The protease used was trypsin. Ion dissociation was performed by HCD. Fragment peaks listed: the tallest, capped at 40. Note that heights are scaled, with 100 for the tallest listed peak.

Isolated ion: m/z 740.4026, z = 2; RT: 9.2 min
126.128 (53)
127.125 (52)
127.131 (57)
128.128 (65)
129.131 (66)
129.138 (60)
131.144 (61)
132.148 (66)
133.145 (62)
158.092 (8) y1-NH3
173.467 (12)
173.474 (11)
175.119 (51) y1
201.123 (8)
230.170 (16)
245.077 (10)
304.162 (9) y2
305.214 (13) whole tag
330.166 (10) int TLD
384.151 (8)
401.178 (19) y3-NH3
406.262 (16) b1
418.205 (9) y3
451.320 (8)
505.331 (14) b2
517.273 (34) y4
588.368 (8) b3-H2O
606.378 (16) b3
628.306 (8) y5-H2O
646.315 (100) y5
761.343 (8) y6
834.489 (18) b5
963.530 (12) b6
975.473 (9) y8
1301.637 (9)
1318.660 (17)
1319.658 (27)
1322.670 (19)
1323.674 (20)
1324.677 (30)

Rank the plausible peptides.
(itraq8)-TVTLDEVNER [firm, 99%]